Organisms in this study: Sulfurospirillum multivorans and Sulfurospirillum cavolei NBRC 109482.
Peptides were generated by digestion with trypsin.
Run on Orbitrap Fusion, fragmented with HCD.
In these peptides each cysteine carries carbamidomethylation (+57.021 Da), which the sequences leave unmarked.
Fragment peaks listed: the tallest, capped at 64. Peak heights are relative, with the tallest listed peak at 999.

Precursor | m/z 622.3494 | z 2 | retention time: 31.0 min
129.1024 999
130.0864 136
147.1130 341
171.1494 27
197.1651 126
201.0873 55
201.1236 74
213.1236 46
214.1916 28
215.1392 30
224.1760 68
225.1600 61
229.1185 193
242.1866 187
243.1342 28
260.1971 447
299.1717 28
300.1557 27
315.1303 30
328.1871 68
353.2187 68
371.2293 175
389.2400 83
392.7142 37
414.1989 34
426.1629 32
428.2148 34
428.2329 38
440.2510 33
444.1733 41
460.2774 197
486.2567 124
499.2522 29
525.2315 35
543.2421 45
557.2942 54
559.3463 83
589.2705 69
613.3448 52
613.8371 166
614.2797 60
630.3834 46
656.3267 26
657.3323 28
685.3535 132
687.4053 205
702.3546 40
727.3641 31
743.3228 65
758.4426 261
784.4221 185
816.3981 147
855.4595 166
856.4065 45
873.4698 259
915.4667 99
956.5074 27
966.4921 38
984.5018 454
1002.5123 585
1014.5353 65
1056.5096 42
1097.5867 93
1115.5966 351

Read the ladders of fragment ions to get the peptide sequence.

A neutral mass of 1242.684 Da follows from the precursor at m/z 622.3494 with charge 2+.

The y ions, taken from the C-terminus, build up from water plus a proton (19.018):
y1 147.1130: +128.0952 = K
y2 260.1971: +113.0841 = L/I
y3 389.2400: +129.0429 = E
y4 460.2774: +71.0374 = A
y5 559.3463: +99.0689 = V
y6 630.3834: +71.0371 = A
y7 687.4053: +57.0219 = G
y8 758.4426: +71.0373 = A
y9 873.4698: +115.0272 = D
y10 1002.5123: +129.0425 = E
y11 1115.5966: +113.0843 = L/I
MH+ minus the last y ion: 128.09 = K

b series, read from the N-terminus, beginning at a proton (1.007):
b2 242.1866: +241.1793 = possibly K + L/I (order not shown)
b3 371.2293: +129.0427 = E
b4 486.2567: +115.0274 = D
b5 557.2942: +71.0375 = A
b? 685.3535: +128.0593 = possibly Q, or A + G (order not shown)
b? 784.4221: +99.0686 = V
b? 855.4595: +71.0374 = A
b? 984.5018: +129.0423 = E
b? 1097.5867: +113.0849 = L/I
Subtract the last b ion from the whole peptide (MH+, less water): 128.09 = K

KLEDAGAVAEIK is the matched peptide, and its calculated mass is 1242.682 Da. The ladders do not distinguish L from I.

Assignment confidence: near certain, 99%
Ion assignments:
ion	m/z
y1-H2O	129.1024
y10	1002.5123
b10	984.5018
y2	260.1971
y11	1115.5966
y1	147.1130
y8	758.4426
y9	873.4698
y7	687.4053
y4	460.2774
b2	242.1866
b8	784.4221
b3	371.2293
b9	855.4595
parent-NH3++	613.8371
y1-NH3	130.0864
b7	685.3535
b4	486.2567
b11	1097.5867
y5	559.3463
y3	389.2400
b3-H2O	353.2187
b2-H2O	224.1760
b2-NH3	225.1600
internal AE	201.0873
b5	557.2942
parent-H2O++	613.3448
y6	630.3834
b9++	428.2329
b10-H2O	966.4921
b8++	392.7142
internal LE-CO	215.1392
internal DAGA	315.1303
internal AGAV	299.1717
a2	214.1916
internal LE	243.1342
a10	956.5074
internal VAE	300.1557